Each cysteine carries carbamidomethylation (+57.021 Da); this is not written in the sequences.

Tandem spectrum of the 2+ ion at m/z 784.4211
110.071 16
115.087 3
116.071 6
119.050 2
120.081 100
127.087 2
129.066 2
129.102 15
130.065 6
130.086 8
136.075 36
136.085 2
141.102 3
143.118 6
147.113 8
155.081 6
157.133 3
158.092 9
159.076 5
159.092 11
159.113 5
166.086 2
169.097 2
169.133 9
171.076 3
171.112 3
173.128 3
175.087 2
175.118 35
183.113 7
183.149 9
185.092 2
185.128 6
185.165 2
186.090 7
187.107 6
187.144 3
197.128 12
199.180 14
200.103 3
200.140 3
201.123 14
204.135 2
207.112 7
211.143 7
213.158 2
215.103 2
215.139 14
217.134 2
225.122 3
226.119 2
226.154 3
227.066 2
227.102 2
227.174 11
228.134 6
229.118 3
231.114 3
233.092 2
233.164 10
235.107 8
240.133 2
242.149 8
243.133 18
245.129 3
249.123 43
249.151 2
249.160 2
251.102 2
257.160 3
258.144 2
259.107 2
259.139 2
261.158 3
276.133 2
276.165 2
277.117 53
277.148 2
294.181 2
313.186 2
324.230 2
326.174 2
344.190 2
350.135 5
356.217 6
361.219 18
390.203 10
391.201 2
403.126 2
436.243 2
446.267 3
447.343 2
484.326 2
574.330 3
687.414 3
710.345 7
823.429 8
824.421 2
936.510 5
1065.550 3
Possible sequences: {"FELLEILSFDSVR": 0.99}
PTMs: none; Molecular formula: C73H114N16O22; Monoisotopic mass: 1566.8294 Da; Precursor error: -1.1 ppm; Matched intensity: 58%; Source protein: Phospholipid-transporting ATPase IH (ATP11A, P98196); Residues: 545-557; Precursor neutral mass: 1566.828 Da; Order not shown by the fragments: F1-E2, S8-D10, S11-V12
Interpreted peaks:
  120.081 imm F
  277.117 b2
  249.123 a2
  175.118 y1
  361.219 y3
  243.133 int EL
  199.180 int LL-CO
  215.139 int EL-CO
  201.123 int LS
  227.174 int LL
  390.203 b3
  158.092 y1-NH3
  235.107 int SF
  823.429 y7
  183.113 int LS-H2O
  207.112 int SF-CO
  710.345 y6
  356.217 int ELL
  187.107 int SV
  159.113 int SV-CO
  350.135 int SFD
  936.510 y8
  1065.550 y9
  173.128 int LS-CO
  225.122 int EL-H2O
  257.160 y2-NH3
  344.190 y3-NH3
  169.097 int SV-H2O
  259.107 b2-H2O

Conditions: The sample under study is from Homo sapiens. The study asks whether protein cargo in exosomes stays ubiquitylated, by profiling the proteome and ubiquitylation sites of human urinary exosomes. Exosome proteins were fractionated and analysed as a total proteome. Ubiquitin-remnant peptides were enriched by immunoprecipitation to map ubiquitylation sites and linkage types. The sample: material: urinary exosomes. Peptides were produced with trypsin as the protease. These are HCD spectra.